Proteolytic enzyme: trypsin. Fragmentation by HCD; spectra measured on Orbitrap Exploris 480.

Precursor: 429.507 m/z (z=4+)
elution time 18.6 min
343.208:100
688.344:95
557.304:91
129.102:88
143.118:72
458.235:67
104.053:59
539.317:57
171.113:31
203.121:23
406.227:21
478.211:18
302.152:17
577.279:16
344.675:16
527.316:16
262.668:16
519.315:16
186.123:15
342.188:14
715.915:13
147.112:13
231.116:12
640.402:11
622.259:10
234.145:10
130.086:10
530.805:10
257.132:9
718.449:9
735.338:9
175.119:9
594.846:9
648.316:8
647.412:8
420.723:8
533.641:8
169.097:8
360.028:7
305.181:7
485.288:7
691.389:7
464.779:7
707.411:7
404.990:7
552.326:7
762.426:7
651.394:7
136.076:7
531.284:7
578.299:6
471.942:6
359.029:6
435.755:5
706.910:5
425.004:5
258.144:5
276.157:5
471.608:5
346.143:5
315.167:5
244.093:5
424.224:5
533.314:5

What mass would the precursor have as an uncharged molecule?
1713.999 Da, the result of (m/z minus 1.00728) times 4.

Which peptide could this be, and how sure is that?
VGKELKDQVAKLTASK
Probability correct: 0.99

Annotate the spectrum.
[(129.102, "a(2)"), (539.317, "y(15) 3+"), (406.227, "y(4)"), (527.316, "b(5)"), (519.315, "y(5)"), (715.915, "y(13) 2+"), (147.112, "y(1)"), (234.145, "y(2)"), (130.086, "y(1)-NH3"), (530.805, "y(10) 2+"), (718.449, "y(7)"), (594.846, "y(11) 2+"), (647.412, "y(6)"), (305.181, "y(3)"), (464.779, "y(9)-NH3 2+"), (707.411, "y(13)-NH3 2+"), (651.394, "y(12) 2+"), (706.910, "y(13)-H2O 2+"), (425.004, "p-H2O 4+"), (315.167, "int GKE")]
Probable second peptide in the scan: GLMVDPAR (2+, m/z 429.73): b(2) 171.113, y(1) 175.119, b(3) 302.152, y(3) 343.208, y(4) 458.235, y(5) 557.304, y(6) 688.344